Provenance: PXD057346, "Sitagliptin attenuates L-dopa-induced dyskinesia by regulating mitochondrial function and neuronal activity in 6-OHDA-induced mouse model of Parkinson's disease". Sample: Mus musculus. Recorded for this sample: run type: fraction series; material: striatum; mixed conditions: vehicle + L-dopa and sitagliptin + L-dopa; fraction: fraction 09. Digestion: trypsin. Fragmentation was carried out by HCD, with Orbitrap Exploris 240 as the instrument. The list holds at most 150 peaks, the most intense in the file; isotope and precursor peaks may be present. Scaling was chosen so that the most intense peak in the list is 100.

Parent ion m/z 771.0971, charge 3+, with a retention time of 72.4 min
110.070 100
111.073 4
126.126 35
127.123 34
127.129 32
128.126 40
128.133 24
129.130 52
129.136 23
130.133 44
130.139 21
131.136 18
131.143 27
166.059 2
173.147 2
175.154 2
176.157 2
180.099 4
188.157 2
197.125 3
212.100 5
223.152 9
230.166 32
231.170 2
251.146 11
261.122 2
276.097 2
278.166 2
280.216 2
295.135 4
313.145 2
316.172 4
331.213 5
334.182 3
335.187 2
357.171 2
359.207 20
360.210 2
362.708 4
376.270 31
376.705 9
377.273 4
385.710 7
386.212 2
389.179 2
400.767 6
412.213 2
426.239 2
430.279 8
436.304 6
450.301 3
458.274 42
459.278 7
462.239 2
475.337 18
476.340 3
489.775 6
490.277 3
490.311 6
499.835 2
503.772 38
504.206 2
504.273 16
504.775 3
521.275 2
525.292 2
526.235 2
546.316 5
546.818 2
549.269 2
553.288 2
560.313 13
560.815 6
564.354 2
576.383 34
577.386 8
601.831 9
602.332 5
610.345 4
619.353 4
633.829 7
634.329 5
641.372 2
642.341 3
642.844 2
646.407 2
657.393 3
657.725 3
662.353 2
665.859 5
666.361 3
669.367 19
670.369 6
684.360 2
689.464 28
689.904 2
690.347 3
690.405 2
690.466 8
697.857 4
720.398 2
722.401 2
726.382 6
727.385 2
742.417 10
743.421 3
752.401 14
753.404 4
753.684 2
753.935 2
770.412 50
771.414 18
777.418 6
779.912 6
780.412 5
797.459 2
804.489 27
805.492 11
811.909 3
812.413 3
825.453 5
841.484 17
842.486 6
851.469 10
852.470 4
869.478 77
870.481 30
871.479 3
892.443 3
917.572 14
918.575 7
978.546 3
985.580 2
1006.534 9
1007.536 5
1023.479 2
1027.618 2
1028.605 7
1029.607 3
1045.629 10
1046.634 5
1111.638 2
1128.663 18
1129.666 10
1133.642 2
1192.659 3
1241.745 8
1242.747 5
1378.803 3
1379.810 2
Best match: (tmt)-EVPNTVHLM(ox)QLDITVK(tmt) - firm, 99%
Mods: a TMT 6/10/11-plex tag on the N-terminus, oxidation on M9 and a TMT 6/10/11-plex tag on K16
Molecular formula: C97[13C]8H177N23[15N]2O30S
Calculated mass: 2310.3023 Da
Precursor error: -14.2 ppm
Matched intensity: 80%
Precursor neutral mass: 2310.269 Da
Peaks accounted for:
- immonium H, 110.070
- immonium H isotope, 111.073
- tag reporter, 126.126
- tag reporter, 127.123
- tag reporter, 127.129
- tag reporter, 128.126
- tag reporter, 128.133
- tag reporter, 129.130
- tag reporter, 129.136
- tag reporter, 130.133
- tag reporter, 130.139
- tag reporter, 131.136
- tag reporter, 131.143
- int VP, 197.125
- int PN, 212.100
- int HL-CO, 223.152
- whole tag, 230.166
- whole tag isotope, 231.170
- int HL, 251.146
- int LM(ox), 261.122
- int M(ox)Q, 276.097
- int PNT-H2O, 295.135
- int PNT, 313.145
- a1, 331.213
- int QLD, 357.171
- b1, 359.207
- b1 isotope, 360.210
- y1, 376.270
- y1 isotope, 377.273
- int LM(ox)Q, 389.179
- int VPNT, 412.213
- a2, 430.279
- b2, 458.274
- b2 isotope, 459.278
- y2, 475.337
- y2 isotope, 476.340
- b7²⁺, 503.772
- int M(ox)QLD, 504.206
- b7²⁺ isotope, 504.273
- b7²⁺ 2nd isotope, 504.775
- int HLM(ox)Q, 526.235
- int PNTVH, 549.269
- b8²⁺, 560.313
- b8²⁺ isotope, 560.815
- y3, 576.383
- y3 isotope, 577.386
- b9²⁺, 633.829
- b9²⁺ isotope, 634.329
- a4, 641.372
- int PNTVHL, 662.353
- b4, 669.367
- b4 isotope, 670.369
- y4, 689.464
- b10²⁺, 697.857
- b5-H2O, 752.401
- b5-H2O isotope, 753.404
- y5, 804.489
- y5 isotope, 805.492
- b12²⁺, 811.909
- b12²⁺ isotope, 812.413
- a6, 841.484
- a6 isotope, 842.486
- b6-H2O, 851.469
- b6-H2O isotope, 852.470
- b6, 869.478
- b6 isotope, 870.481
- b6 2nd isotope, 871.479
- y6, 917.572
- y6 isotope, 918.575
- a7, 978.546
- b7, 1006.534
- b7 isotope, 1007.536
- y7-H2O, 1027.618
- y7-NH3, 1028.605
- y7-NH3 isotope, 1029.607
- y7, 1045.629
- y7 isotope, 1046.634
- y8-CH4SO, 1128.663
- y8-CH4SO isotope, 1129.666
- y8, 1192.659
- y9-CH4SO, 1241.745
- y9-CH4SO isotope, 1242.747
- y10-CH4SO, 1378.803
- y10-CH4SO isotope, 1379.810